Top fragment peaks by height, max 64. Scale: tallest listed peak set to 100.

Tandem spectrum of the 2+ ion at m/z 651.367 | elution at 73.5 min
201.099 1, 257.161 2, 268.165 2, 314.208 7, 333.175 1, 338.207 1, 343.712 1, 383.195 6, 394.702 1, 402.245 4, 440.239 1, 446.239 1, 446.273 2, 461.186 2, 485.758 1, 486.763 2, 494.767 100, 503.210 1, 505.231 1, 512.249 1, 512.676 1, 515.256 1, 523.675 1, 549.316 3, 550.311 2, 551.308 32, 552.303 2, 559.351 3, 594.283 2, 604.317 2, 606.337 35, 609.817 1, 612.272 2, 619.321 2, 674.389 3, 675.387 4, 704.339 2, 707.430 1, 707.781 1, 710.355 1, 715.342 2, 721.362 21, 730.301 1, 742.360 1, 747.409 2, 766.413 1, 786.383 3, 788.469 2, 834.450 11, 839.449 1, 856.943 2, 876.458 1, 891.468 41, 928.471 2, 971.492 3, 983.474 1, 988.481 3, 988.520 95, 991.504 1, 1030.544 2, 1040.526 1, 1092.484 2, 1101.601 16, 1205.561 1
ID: TVLPGLDGFQVR
Confidence: near certain
Could also be: nothing close
Modified residues: none | Theoretical neutral mass: 1300.7139 Da | Matched intensity: 83% | Protein match: Membrane-associated phosphatidylinositol transfer protein 3 (PITPNM3, Q9BZ71) | Residues: 413-424 | Species: Homo sapiens | Residues whose order the peaks leave open: T1-V2, Q10-R12
Annotated peaks: 494.767 -> y9 2+; 988.520 -> y9; 891.468 -> y8; 606.337 -> y5; 551.308 -> y10 2+; 721.362 -> y6; 1101.601 -> y10; 834.450 -> y7; 314.208 -> b3; 383.195 -> int. PGLD; 402.245 -> y3; 971.492 -> y9-NH3; 549.316 -> y4; 257.161 -> y2-NH3; 704.339 -> y6-NH3; 268.165 -> int. LPG; 485.758 -> y9-H2O 2+; 446.239 -> y8 2+

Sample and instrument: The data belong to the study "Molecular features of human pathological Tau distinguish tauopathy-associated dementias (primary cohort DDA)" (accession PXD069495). The sample was obtained from Homo sapiens. Experimental condition: material: cerebral cortex; clinical group: chronic traumatic encephalopathy; extract: sarkosyl-insoluble fraction. The proteins had been digested by trypsin. Analysis was carried out on timsTOF Pro.